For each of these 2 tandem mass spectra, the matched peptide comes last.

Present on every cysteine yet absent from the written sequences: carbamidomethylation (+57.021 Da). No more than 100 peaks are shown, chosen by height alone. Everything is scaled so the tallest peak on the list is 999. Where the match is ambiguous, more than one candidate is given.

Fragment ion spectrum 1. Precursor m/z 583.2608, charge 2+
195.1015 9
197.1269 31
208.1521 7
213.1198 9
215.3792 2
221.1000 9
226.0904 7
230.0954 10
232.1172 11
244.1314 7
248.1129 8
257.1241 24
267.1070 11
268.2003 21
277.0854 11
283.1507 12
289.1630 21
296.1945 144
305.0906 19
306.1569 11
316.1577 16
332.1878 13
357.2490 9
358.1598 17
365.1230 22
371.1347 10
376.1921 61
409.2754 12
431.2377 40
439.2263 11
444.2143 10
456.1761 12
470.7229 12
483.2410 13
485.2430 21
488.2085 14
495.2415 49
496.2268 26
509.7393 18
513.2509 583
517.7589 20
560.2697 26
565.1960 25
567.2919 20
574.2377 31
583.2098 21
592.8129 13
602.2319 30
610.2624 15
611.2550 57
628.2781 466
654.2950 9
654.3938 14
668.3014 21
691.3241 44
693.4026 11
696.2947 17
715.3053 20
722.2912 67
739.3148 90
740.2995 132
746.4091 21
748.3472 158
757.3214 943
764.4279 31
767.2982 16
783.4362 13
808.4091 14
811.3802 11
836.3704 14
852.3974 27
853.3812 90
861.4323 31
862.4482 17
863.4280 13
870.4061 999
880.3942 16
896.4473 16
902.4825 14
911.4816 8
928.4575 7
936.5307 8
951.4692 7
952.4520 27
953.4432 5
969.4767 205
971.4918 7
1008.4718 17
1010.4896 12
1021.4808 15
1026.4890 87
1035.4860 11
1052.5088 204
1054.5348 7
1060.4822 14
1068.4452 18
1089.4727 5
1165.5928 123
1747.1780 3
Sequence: SGCLGMEHFK
Probability: 0.90
Runners-up: nothing close
Monoisotopic mass: 1164.5056 Da
Identified fragments: 305.0906: b3+, 431.2377: y3+, 691.3241: y5+, 748.3472: y6+, 861.4323: y7+, 1060.4822: y9-H2O+

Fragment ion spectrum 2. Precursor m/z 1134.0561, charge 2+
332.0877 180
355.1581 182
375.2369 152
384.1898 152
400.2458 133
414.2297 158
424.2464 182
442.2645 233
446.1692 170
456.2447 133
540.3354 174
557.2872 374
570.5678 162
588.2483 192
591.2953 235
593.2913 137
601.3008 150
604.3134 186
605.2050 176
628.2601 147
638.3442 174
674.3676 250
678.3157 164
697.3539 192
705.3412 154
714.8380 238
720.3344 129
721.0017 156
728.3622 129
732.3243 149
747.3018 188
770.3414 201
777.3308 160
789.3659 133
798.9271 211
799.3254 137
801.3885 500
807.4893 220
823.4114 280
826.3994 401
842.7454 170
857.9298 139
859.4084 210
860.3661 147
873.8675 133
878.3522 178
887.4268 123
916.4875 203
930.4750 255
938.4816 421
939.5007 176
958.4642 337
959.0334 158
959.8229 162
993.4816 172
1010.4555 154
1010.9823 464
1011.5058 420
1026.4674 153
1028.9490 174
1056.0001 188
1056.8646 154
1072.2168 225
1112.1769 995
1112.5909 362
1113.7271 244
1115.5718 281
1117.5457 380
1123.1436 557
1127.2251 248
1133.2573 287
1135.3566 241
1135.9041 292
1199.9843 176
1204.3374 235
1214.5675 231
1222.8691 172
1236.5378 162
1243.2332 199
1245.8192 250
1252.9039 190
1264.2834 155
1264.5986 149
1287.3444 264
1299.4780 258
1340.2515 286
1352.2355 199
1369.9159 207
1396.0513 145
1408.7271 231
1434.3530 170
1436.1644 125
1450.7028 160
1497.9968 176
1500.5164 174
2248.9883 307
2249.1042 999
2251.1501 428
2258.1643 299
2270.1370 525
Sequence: TQIVDCAAVANWIFSSELSR
Probability: 0.90
Runners-up: nothing close
Monoisotopic mass: 2266.1052 Da
Identified fragments: 375.2369: y3+, 424.2464: b4-H2O+, 442.2645: b4+, 557.2872: b5+, 770.3414: b7-H2O+, 859.4084: b8+, 930.4750: a9+, 938.4816: y8+, 958.4642: b9+, 1010.9823: y18-NH3++, 1011.5058: b10-H2O+, 1408.7271: y12+

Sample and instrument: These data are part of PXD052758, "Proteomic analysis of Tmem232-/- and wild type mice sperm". Organism(s): Mus musculus. Enzyme: trypsin. Mass spectrometer: timsTOF Pro. These are deconvoluted peaks, so an ion of higher charge, the precursor included, can appear at its 1+ m/z.